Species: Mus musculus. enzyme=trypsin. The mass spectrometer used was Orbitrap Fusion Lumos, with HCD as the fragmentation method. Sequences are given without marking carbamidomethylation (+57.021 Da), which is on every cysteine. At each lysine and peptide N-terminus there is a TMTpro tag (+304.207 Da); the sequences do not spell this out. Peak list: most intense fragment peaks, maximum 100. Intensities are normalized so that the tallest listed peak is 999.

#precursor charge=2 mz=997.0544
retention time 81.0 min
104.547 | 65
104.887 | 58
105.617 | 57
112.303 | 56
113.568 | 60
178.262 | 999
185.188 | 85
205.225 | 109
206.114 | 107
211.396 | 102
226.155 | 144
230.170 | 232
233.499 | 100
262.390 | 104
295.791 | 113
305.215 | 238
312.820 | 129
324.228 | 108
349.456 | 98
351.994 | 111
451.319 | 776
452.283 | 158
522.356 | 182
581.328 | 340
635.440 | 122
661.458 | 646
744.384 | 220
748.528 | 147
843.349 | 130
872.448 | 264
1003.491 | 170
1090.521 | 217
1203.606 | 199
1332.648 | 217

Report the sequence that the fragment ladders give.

The precursor's neutral mass is 1992.094 Da, given m/z 997.0544 and charge 2+.

b ions read from the N-terminal end; the starting point is a proton (1.007):
b1 452.283: +451.276 = F with the terminal +304.21
b2 581.328: +129.045 = E
b3 744.384: +163.056 = Y
b4 872.448: +128.064 = Q
b5 1003.491: +131.043 = M
b6 1090.521: +87.030 = S
b7 1203.606: +113.085 = L/I
b8 1332.648: +129.042 = E
Last b -> MH+ - H2O (whole peptide): 642.44 = an unresolved gap

Putting the steps together: FEYQMSLE[gap 642.44]. This is not a full sequence. L is written for L/I.

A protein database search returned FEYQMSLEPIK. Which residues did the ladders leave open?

- PIK(+304.21): calculated 642.439, observed 642.44
Whole peptide: calculated 1992.089 Da, measured 1992.094.

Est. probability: 99%
Peak identities:
451.319: y1
661.458: y3
452.283: b1
581.328: b2
744.384: b3
872.448: b4
1003.491: b5
1090.521: b6
1203.606: b7
1332.648: b8
305.215: whole tag